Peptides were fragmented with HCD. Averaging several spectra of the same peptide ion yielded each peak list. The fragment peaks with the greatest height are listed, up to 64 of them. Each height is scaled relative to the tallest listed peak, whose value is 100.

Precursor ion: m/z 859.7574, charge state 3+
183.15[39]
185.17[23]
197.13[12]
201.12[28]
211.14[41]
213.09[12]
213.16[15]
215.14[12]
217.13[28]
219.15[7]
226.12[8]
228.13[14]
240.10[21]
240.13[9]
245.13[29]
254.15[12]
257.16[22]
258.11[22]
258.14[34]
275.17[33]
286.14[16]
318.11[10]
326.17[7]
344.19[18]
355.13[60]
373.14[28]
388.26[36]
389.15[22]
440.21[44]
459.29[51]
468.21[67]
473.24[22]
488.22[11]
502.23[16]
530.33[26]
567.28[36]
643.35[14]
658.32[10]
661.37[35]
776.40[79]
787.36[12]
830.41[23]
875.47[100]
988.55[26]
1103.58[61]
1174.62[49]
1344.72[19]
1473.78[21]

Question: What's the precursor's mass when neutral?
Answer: The calculation (m/z − 1.00728) × 3 returns 2576.250 Da.

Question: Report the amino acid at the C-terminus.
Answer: It is lysine (K).

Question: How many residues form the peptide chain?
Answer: The peptide has 23 residues.

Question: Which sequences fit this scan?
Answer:
1. EQDLM(+15.99)QPFVEGLADIVDMAAIQK [99%]

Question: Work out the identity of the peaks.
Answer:
mz,ion
275.17,y2
388.26,y3
459.29,y4
530.33,y5
661.37,y6
776.40,y7
875.47,y8
988.55,y9
1103.58,y10
1174.62,y11
1344.72,y13
1473.78,y14
258.11,b2
373.14,b3
257.16,y2-H2O
258.14,y2-NH3
240.10,b2-H2O
355.13,b3-H2O
468.21,b4-H2O
185.17,internal-IV-CO
213.16,internal-IV
217.13,internal-PF-CO
226.12,internal-QP
245.13,internal-PF
286.14,internal-VEG
318.11,internal-DMA
344.19,internal-PFV
389.15,internal-DMAA
473.24,internal-PFVE
643.35,internal-PFVEGL

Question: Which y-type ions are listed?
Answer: y2, y3, y4, y5, y6, y7, y8, y9, y10, y11, y13 and y14.